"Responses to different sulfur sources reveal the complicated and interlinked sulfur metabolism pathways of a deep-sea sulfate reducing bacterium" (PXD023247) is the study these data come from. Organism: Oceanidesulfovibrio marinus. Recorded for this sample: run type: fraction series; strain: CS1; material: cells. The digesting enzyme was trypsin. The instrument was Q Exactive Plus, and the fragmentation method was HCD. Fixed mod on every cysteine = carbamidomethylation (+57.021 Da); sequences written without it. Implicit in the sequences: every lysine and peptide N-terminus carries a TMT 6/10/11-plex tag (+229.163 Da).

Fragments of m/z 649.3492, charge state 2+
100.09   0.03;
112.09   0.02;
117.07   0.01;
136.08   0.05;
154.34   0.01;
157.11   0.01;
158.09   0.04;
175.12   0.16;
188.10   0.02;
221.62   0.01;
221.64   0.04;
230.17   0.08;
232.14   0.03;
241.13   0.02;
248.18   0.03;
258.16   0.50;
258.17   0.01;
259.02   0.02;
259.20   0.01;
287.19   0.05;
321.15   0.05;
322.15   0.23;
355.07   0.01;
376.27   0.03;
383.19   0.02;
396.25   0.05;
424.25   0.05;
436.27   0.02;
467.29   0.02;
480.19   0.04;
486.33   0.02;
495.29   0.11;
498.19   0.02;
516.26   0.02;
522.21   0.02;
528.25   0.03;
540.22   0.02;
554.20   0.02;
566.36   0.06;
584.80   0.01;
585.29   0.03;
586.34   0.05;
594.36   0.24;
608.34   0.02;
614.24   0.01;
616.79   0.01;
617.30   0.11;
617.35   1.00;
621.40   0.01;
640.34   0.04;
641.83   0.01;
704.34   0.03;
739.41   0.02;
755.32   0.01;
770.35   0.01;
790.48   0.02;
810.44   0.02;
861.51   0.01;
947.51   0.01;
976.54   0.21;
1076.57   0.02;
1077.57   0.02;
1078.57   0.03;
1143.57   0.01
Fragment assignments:
y1	175.12
y2	322.15
y6	704.34
b1	287.19
b2	424.25
b3	495.29
b4	594.36
b6	790.48
b7	861.51
b8	976.54
y1-H2O	157.11
y1-NH3	158.09
y2-CH4SO	258.16
y7-CH4SO	739.41
y8-CH4SO	810.44
y9-CH4SO	947.51
a1	259.20
a2	396.25
a3	467.29
a4	566.36
parent-CH4SO^2	617.35
parent-H2O^2	640.34
int. PVAD	383.19
imm R-NH3	112.09
cleaved tag	230.17
Assignment: GHAVPVADM[+15.9949]R
Chance of being right: 99%
Other possibilities: nothing close
PTMs: oxidation on M9
Monoisotopic mass: 1296.6811 Da
Precursor mass error: +2.1 ppm
Intensity explained: 76%
Bond coverage: 8 of 9
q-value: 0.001
Protein's organism: Oceanidesulfovibrio marinus
Measured neutral mass: 1296.684 Da
Residues whose order the peaks leave open: P5-V6